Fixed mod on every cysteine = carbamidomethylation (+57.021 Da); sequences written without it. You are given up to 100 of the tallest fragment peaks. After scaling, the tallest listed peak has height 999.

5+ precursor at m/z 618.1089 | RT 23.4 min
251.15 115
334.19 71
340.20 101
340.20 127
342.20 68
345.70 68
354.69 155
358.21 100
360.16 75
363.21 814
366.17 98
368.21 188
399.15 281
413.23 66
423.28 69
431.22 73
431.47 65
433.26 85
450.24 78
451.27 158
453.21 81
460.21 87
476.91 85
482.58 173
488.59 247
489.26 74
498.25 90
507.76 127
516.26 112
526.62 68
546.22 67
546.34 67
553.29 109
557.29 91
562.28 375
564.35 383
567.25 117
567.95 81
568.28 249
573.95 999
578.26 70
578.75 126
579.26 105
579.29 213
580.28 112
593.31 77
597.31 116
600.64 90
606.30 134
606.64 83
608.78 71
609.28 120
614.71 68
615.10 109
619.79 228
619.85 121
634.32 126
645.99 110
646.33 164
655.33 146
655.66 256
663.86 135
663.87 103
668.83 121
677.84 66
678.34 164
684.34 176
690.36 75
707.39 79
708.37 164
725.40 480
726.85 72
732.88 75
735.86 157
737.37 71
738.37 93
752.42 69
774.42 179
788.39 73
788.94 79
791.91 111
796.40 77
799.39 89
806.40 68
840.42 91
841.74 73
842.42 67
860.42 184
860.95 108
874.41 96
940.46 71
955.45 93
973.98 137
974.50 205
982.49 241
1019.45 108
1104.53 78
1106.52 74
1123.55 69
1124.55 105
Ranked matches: {"HLTVLHTNDVHSHIDPFPADDPRNPNK": "very strong"}
Modified residues: none; Molecular formula: C135H204N42O42; Calculated mass: 3085.5118 Da; Error: -1.2 ppm; Backbone bonds with an ion: 13 of 26; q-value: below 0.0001; Neutral mass: 3085.508 Da; Order not fixed by the main ion series: H1-L2, T3-V4, H6-D9, V10-H11, H13-D15, P18-A19, P22-N24, P25-K27
Fragment matches:
251.15 b2
334.19 b3-H2O
340.20 y3-H2O
342.20 b6-H2O(2+)
354.69 y6-NH3(2+)
358.21 y3
363.21 y6(2+)
399.15 PADD internal
433.26 b4-H2O
450.24 b8-NH3(2+)
451.27 b4
453.21 SHID internal
507.76 b9-NH3(2+)
516.26 b9(2+)
546.34 b5-H2O
557.29 b10-NH3(2+)
562.28 y10(2+)
564.35 b5
573.95 b15(3+)
579.29 PRNPN internal
606.30 b16(3+)
614.71 prec-NH3(5+)
634.32 b11(2+)
655.33 b17(3+)
668.83 b12-H2O(2+)
677.84 b12(2+)
684.34 y12(2+)
708.37 y6-NH3
725.40 y6
737.37 b13-H2O(2+)
840.42 y7
841.74 y22(3+)
860.42 b15(2+)
955.45 y8
973.98 b17-NH3(2+)
982.49 b17(2+)
1106.52 y10-NH3
1123.55 y10

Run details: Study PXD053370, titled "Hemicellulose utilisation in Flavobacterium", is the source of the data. Species of origin: Flavobacterium sp. F52. Sample conditions: strain: DSM2064 (UW101); material: whole cells; medium: minimal A medium with xyloglucan. The digesting enzyme was trypsin. The spectra were recorded on Orbitrap Fusion.